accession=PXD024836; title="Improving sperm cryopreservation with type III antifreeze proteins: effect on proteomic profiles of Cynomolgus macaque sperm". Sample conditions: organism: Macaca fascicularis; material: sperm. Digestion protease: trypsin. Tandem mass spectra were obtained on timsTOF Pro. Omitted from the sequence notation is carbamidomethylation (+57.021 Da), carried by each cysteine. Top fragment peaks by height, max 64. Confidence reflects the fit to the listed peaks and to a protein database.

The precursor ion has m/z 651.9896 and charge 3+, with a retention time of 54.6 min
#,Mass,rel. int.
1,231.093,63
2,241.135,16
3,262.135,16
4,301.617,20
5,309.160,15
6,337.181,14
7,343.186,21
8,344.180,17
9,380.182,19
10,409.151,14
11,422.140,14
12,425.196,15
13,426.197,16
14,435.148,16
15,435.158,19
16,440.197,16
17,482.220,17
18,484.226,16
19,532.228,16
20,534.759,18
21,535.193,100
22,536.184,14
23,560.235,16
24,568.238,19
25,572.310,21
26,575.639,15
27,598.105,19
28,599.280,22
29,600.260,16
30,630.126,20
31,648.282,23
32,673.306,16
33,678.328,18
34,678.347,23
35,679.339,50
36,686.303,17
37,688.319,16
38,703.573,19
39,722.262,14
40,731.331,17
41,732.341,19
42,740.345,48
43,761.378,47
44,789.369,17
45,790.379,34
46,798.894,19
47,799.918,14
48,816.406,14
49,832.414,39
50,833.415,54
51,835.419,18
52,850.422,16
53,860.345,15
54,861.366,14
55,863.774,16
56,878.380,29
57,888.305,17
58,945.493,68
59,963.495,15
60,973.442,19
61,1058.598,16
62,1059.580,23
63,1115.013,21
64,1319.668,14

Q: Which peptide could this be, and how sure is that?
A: TEIICCTLIATPVGYDK
P(correct): 0.99

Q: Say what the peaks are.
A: {"262.135": "y2", "425.196": "y3", "482.220": "y4", "678.347": "y6", "850.422": "y8", "963.495": "y9", "231.093": "b2", "344.180": "b3", "878.380": "b7", "761.378": "y7-H2O", "832.414": "y8-H2O", "833.415": "y8-NH3", "945.493": "y9-H2O", "1058.598": "y10-H2O", "1059.580": "y10-NH3", "1319.668": "y12-H2O", "740.345": "y13-H2O++", "599.280": "b5-H2O", "860.345": "b7-H2O", "973.442": "b8-H2O", "535.193": "ICCT internal"}

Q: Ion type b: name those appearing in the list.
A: b2, b3 and b7.

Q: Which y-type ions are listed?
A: y2, y3, y4, y6, y8 and y9.

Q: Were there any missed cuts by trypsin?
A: No missed cleavages.